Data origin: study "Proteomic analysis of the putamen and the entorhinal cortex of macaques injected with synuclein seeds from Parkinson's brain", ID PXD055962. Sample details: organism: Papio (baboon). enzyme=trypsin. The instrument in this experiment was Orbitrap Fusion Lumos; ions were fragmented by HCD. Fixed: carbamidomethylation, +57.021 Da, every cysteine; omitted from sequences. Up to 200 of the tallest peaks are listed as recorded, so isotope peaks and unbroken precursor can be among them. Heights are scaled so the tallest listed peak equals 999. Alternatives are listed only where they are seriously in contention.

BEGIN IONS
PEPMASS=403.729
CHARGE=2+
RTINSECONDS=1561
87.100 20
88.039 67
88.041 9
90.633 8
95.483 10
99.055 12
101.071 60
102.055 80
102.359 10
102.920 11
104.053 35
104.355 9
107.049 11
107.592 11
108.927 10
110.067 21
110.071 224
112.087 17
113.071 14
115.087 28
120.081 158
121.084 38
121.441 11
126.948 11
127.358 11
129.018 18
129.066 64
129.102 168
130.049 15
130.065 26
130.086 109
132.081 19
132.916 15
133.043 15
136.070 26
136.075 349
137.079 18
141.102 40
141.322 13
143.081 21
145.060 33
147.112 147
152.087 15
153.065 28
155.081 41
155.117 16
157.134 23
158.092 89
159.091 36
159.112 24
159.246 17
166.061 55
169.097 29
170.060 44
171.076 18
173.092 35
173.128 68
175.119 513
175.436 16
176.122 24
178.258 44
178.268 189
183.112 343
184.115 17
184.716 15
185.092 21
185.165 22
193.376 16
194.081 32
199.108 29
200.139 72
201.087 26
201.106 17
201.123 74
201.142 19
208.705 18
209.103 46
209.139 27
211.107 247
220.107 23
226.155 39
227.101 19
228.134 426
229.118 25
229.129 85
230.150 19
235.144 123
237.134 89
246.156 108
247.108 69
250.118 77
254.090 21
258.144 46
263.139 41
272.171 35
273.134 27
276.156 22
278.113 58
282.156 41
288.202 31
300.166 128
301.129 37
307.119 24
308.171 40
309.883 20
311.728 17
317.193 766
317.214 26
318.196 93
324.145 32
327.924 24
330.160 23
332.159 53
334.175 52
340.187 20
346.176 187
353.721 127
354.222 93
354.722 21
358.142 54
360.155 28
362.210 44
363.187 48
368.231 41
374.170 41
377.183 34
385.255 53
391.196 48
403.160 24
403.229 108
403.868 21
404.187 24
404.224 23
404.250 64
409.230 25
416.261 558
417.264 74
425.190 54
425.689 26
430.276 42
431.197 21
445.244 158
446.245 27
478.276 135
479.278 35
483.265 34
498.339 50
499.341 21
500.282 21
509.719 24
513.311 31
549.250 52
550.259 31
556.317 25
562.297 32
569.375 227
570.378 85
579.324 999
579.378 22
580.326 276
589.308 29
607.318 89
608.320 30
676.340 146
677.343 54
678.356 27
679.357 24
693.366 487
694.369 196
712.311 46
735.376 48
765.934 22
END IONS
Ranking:
* LNYVAAR (0.99)
Molecular formula: C36H59N11O10
Theoretical neutral mass: 805.4446 Da
Protein: Catenin alpha-2 (CTNNA2, A0A2I3M703)
Precursor neutral mass: 805.443 Da
Residues whose order the peaks leave open: none
Ions assigned: 112.087 [R-NH3 immonium]; 115.087 [int AA-CO]; 136.075 [Y immonium]; 137.079 [Y immonium 13C]; 143.081 [int AA]; 158.092 [y1-NH3]; 175.119 [y1]; 176.122 [y1 13C]; 200.139 [a2]; 211.107 [b2-NH3]; 228.134 [b2]; 229.129 [y2-NH3]; 235.144 [int YV-CO]; 246.156 [y2]; 250.118 [int NY-CO]; 263.139 [int YV]; 278.113 [int NY]; 300.166 [y3-NH3]; 317.193 [y3]; 318.196 [y3 13C]; 334.175 [int YVA]; 374.170 [b3-NH3]; 377.183 [int NYV]; 391.196 [b3]; 416.261 [y4]; 417.264 [y4 13C]; 562.297 [y5-NH3]; 579.324 [y5]; 580.326 [y5 13C]; 676.340 [y6-NH3]; 677.343 [y6-NH3 13C]; 693.366 [y6]; 694.369 [y6 13C]
Another precursor seems to contribute: VHAIPLR (2+), giving 237.134 [b2]; 288.202 [y2]; 308.171 [b3]; 385.255 [y3]; 498.339 [y4]; 569.375 [y5]